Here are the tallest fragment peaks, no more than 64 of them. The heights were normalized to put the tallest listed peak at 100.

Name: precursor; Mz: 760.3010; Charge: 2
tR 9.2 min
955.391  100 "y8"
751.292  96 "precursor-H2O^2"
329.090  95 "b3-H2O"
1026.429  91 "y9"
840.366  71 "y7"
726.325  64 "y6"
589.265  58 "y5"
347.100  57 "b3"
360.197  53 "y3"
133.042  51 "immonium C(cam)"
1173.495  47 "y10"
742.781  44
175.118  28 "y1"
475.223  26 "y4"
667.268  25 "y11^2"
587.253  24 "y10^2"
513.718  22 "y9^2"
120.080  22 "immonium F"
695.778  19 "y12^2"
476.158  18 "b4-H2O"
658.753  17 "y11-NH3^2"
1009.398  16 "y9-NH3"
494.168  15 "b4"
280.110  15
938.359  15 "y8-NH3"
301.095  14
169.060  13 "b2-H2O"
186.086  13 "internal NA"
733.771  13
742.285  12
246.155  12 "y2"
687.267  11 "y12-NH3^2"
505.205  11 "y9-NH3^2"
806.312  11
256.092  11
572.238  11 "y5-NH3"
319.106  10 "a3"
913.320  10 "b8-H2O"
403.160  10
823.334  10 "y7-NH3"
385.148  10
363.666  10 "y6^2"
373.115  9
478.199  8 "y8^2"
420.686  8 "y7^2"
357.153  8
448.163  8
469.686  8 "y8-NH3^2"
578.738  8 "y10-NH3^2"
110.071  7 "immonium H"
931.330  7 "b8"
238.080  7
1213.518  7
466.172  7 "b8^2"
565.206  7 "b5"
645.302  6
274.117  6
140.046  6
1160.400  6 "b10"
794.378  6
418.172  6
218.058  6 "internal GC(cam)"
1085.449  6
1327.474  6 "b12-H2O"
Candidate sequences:
#1 EGC(cam)FADNHNDNAR, probability 99%
Theoretical neutral mass: 1518.5906 Da
Precursor mass error: -2.1 ppm
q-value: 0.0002
Protein: Uncharacterized protein LOC116288607 (LOC116288607, A0A6P8HF99)
Protein positions: 166-178
Observed mass: 1518.587 Da

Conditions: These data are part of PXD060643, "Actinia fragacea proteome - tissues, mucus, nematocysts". Biological source: Actinia fragacea. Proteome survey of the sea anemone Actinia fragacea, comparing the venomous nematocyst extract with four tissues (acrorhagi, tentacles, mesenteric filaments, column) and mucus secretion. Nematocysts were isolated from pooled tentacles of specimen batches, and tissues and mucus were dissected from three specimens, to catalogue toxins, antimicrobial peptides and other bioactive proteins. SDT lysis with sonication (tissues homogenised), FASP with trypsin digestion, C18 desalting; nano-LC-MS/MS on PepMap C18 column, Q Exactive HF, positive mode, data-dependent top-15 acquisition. Conditions of this sample: extract: SDT buffer protein extract, trypsin digest. Peptides were produced with trypsin as the protease. Measurements were performed with Q Exactive HF as the instrument.